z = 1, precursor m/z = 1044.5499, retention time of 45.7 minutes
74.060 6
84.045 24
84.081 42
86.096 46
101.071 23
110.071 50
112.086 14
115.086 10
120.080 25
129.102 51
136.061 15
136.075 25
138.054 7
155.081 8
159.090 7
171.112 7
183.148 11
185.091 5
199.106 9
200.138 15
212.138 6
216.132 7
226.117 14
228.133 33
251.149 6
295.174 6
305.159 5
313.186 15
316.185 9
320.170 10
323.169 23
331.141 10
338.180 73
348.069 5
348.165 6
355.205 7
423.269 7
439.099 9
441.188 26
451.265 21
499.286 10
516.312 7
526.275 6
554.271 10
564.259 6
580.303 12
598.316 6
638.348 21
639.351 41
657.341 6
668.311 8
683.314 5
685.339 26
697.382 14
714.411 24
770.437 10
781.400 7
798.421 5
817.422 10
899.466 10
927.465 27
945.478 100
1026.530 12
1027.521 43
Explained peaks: 74.060 is immonium T; 84.045 is immonium E-H2O; 86.096 is immonium L/I; 112.086 is immonium R-NH3; 200.138 is a2; 228.133 is b2; 331.141 is b3; 355.205 is internal-PTR; 499.286 is y4-NH3; 516.312 is y4; 657.341 is a6; 668.311 is b6-NH3; 685.339 is b6; 697.382 is y6-NH3; 714.411 is y6; 781.400 is b7-NH3; 798.421 is b7; 817.422 is y7; 899.466 is a8; 927.465 is b8; 1026.530 is precursor-H2O; 1027.521 is precursor-NH3
Best hit: NLCPTRIEV - 99%
Modified residues: none
Molecular formula: C44H77N13O14S
Theoretical neutral mass: 1043.5434 Da
Bonds covered: 6 of 8
Species: Homo sapiens
Measured neutral mass: 1043.543 Da

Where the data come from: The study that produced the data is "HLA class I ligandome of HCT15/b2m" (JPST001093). The material is from Homo sapiens. The peptides were measured without protease digestion. MS instrument: Q Exactive.